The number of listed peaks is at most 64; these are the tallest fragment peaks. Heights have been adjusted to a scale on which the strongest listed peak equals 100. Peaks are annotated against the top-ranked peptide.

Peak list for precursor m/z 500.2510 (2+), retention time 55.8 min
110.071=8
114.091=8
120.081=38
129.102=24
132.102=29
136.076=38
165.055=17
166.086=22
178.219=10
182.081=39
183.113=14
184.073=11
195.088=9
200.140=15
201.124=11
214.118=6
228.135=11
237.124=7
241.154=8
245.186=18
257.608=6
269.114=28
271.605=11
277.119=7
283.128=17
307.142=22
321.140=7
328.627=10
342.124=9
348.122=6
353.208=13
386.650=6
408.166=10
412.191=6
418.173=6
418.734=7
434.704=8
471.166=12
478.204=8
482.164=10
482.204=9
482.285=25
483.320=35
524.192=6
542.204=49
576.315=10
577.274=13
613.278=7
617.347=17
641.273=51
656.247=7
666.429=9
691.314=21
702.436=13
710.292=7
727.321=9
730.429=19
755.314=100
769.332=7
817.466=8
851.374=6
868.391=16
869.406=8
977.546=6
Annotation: 755.314 (b7) | 641.273 (b6) | 542.204 (b5) | 132.102 (y1) | 691.314 (b7-64) | 245.186 (y2) | 868.391 (b8) | 577.274 (b6-64) | 471.166 (b4) | 271.605 (b5^2) | 195.088 (b2) | 342.124 (b3) | 727.321 (a7) | 434.704 (b8^2) | 110.071 (Imm-H) | 114.091 (y1-18) | 478.204 (b5-64) | 321.140 (b6^2) | 613.278 (a6) | 348.122 (int. M[Oxidation]EA) | 851.374 (b8-17) | 524.192 (b5-18)
Peptide call: GHM[Oxidation]EAVNLL 0.99
PTMs: oxidation on M3
Error: +1.9 ppm
Share of listed intensity explained: 41%
Backbone bonds with an ion: 7 of 8
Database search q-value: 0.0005
Precursor neutral mass: 998.487 Da
Residues whose order the peaks leave open: G1-H2

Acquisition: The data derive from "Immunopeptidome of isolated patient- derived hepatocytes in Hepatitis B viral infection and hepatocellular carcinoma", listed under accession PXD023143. The biological material was derived from Homo sapiens. The sample: extract: HLA-I bound peptides (immunoprecipitation). The samples were not digested with a protease. The fragmentation method was HCD, and the measurements were made on Orbitrap Fusion Lumos.